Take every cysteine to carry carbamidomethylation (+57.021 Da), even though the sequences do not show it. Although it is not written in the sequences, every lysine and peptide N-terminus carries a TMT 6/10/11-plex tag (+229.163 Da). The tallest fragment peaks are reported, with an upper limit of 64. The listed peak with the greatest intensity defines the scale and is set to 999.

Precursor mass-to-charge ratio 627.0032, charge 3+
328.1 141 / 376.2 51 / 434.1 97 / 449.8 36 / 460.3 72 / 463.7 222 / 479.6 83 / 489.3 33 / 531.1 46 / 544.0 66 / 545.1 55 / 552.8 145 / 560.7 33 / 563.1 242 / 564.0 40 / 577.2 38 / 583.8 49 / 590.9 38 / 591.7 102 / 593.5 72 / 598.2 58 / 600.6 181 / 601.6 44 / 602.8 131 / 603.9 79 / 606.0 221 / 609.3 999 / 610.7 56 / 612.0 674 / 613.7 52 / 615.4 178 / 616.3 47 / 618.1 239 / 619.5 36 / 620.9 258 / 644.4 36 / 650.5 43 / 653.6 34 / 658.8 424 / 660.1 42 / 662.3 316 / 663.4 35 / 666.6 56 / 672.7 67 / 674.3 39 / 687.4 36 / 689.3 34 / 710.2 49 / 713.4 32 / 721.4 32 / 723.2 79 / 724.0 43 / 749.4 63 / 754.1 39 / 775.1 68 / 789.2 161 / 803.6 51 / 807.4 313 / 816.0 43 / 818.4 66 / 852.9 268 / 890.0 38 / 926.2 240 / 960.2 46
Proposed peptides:
  AFQLETGQLVECVR (probable, 90%)
Chemical formula: C79[13C]4H136N21[15N]O25S
Mass error: +0.3 ppm
Explained intensity: 41%
Bond coverage: 7 of 13
Protein: Echinoderm microtubule-associated protein-like 6 (Eml6, Q5SQM0)
Protein positions: 1637-1650
Taxon: Mus musculus
Measured neutral mass: 1877.988 Da
Order taken from the database: A1-L4, T6-Q8, C12-V13
Peak assignments:
328.1 141 [n/a] / 376.2 51 [n/a] / 434.1 97 [y3+] / 449.8 36 [n/a] / 460.3 72 [n/a] / 463.7 222 [n/a] / 479.6 83 [b7-H2O++] / 489.3 33 [n/a] / 531.1 46 [n/a] / 544.0 66 [n/a] / 545.1 55 [n/a] / 552.8 145 [b8++] / 560.7 33 [n/a] / 563.1 242 [y4+] / 564.0 40 [y4+ isotope] / 577.2 38 [n/a] / 583.8 49 [n/a] / 590.9 38 [n/a] / 591.7 102 [n/a] / 593.5 72 [n/a] / 598.2 58 [n/a] / 600.6 181 [b9-H2O++] / 601.6 44 [n/a] / 602.8 131 [n/a] / 603.9 79 [n/a] / 606.0 221 [n/a] / 609.3 999 [b9++] / 610.7 56 [n/a] / 612.0 674 [n/a] / 613.7 52 [n/a] / 615.4 178 [n/a] / 616.3 47 [n/a] / 618.1 239 [n/a] / 619.5 36 [n/a] / 620.9 258 [parent-H2O+++] / 644.4 36 [n/a] / 650.5 43 [n/a] / 653.6 34 [n/a] / 658.8 424 [b10++] / 660.1 42 [n/a] / 662.3 316 [y5+] / 663.4 35 [y5+ isotope] / 666.6 56 [n/a] / 672.7 67 [n/a] / 674.3 39 [n/a] / 687.4 36 [n/a] / 689.3 34 [b4+] / 710.2 49 [n/a] / 713.4 32 [n/a] / 721.4 32 [n/a] / 723.2 79 [n/a] / 724.0 43 [n/a] / 749.4 63 [n/a] / 754.1 39 [n/a] / 775.1 68 [n/a] / 789.2 161 [n/a] / 803.6 51 [n/a] / 807.4 313 [n/a] / 816.0 43 [n/a] / 818.4 66 [b5+] / 852.9 268 [b13++] / 890.0 38 [n/a] / 926.2 240 [n/a] / 960.2 46 [n/a]

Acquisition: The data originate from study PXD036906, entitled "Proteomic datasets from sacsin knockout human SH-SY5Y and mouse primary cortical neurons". The sample material stems from Mus musculus. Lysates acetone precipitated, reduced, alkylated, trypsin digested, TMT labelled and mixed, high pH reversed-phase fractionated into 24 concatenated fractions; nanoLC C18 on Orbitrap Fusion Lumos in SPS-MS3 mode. Cleavage enzyme: trypsin. Fragmentation used: CID. Expect fragment mass errors of up to 0.5 m/z.